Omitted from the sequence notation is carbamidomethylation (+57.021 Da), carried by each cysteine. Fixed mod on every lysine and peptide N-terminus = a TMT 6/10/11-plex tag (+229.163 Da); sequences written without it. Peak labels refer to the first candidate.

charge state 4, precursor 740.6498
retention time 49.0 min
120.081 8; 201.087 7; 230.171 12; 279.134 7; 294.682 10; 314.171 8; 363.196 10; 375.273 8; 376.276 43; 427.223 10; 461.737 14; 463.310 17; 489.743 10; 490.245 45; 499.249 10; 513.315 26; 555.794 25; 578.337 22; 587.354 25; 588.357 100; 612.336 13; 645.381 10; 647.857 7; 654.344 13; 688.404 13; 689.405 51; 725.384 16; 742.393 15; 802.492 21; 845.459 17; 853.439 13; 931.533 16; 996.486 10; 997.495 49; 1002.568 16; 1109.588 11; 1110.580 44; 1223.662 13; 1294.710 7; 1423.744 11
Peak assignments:
- 376.276: y(1)
- 463.310: y(2)
- 578.337: y(3)
- 645.381: b(4)
- 845.459: b(6)
- 120.081: immonium F
- 230.171: whole tag
What it could be:
1) TVNTEALMTVFHPQNLENLDSK (60%)
2) other (40%)
Measured neutral mass: 2958.570 Da

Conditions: Sample organism: Rattus norvegicus. Recorded for this sample: material: adenohypophysis; multiplexed conditions: negative control and GnRH (gonadorelin) treated. The protease used was trypsin. Data were collected with HCD fragmentation on Q Exactive HF.